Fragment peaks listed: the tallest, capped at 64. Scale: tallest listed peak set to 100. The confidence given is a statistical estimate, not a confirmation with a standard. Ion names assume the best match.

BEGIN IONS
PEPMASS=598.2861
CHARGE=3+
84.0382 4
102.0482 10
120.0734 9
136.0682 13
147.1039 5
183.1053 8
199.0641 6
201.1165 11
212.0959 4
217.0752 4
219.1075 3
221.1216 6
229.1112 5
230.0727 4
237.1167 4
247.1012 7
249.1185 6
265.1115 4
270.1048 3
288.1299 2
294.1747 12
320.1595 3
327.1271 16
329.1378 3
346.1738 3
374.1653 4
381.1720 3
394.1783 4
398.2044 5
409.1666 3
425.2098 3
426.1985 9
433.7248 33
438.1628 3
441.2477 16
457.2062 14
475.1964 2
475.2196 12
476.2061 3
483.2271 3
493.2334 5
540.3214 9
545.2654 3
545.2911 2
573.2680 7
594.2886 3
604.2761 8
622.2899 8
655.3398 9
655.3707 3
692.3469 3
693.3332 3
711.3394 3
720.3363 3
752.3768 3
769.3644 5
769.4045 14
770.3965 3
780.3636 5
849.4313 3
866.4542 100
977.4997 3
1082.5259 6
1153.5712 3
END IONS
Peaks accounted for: y3 +FFK 441.2477, y4 +V 540.3214, y5 +D 655.3398, y6 +N 769.4045, y7 +P 866.4542, y7^2 433.7248, y9 +SE 1082.5259, y10 +A 1153.5712, b4 493.2334, b6 +FA 711.3394, y6-NH3 752.3768, y7-NH3 849.4313, y7-NH3^2 425.2098, y12-H2O^2 692.3469, b3-H2O 374.1653, b4-H2O 475.2196, b5-H2O 622.2899, b6-H2O 693.3332, b7-H2O 780.3636, int(PNDV) 426.1985, int(YTFA) 483.2271, int(PNDVF) 573.2680, int(PNDVFF) 720.3363
Best hit: EVYTFASEPNDVFFK, probability 99%
Modified residues: none
Theoretical neutral mass: 1791.8356 Da
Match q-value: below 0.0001
Protein's organism: Homo sapiens
Observed mass: 1791.836 Da
Residues the ladder does not order: E1-T4, S7-E8, F13-K15

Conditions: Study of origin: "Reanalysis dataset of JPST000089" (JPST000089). Sampled organism(s): Homo sapiens. Sample conditions: strain: TIG-120; material: dermal fibroblast cells. The proteins were cleaved with trypsin. Instrument used: TripleTOF 5600.